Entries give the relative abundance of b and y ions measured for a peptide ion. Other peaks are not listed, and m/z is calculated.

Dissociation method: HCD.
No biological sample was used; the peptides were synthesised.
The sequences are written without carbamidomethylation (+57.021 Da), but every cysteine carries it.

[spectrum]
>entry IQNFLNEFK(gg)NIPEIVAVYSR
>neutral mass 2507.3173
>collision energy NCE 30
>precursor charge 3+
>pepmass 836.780
|Product m/z|I(rel)|Annotation|
|:-:|:-:|:-:|
|175.119|20|y1|
|242.150|150|b2|
|262.151|20|y2|
|356.193|50|b3|
|425.214|50|y3|
|503.261|70|b4|
|517.287|220|y9²⁺|
|524.283|60|y4|
|595.320|140|y5|
|616.345|20|b5|
|681.844|60|b10²⁺|
|694.388|130|y6|
|738.386|40|b11²⁺|
|807.472|100|y7|
|859.431|30|b7|
|936.515|60|y8|
|1003.539|20|y16²⁺|
|1006.499|30|b8|
|1033.568|999|y9|
|1077.073|40|y17²⁺|
|1134.095|30|y18²⁺|
|1146.652|20|y10|
|1260.695|60|y11|
|1475.764|40|b11|

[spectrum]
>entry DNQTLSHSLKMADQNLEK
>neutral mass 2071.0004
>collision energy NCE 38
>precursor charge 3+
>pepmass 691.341
|Product m/z|I(rel)|Annotation|
|:-:|:-:|:-:|
|147.113|699|y1|
|230.077|999|b2|
|276.155|509|y2|
|358.136|509|b3|
|389.239|320|y3|
|459.183|150|b4|
|503.282|340|y4|
|538.774|160|y9²⁺|
|572.267|50|b5|
|631.341|579|y5|
|663.827|50|b12²⁺|
|707.361|200|y12²⁺|
|721.341|60|b13²⁺|
|746.368|500|y6|
|750.877|200|y13²⁺|
|807.419|140|y14²⁺|
|817.405|889|y7|
|857.943|160|y15²⁺|
|883.390|70|b8|
|948.445|939|y8|
|996.474|60|b9|
|1076.541|440|y9|
|1189.625|220|y10|
|1276.657|270|y11|

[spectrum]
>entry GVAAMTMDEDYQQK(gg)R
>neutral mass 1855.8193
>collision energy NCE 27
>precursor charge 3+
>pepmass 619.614
|Product m/z|I(rel)|Annotation|
|:-:|:-:|:-:|
|157.097|889|b2|
|175.119|210|y1|
|228.134|719|b3|
|299.171|220|b4|
|337.191|50|y4²⁺|
|417.257|210|y2|
|418.722|80|y5²⁺|
|430.212|110|b5|
|540.757|50|y7²⁺|
|545.315|460|y3|
|598.271|220|y8²⁺|
|663.791|430|y9²⁺|
|673.374|470|y4|
|714.315|999|y10²⁺|
|779.835|869|y11²⁺|
|815.353|519|y12²⁺|
|836.437|400|y5|
|841.861|240|b14²⁺|
|850.872|849|y13²⁺|
|951.464|410|y6|
|1080.507|330|y7|
|1195.534|709|y8|
|1326.574|290|y9|
|1427.622|160|y10|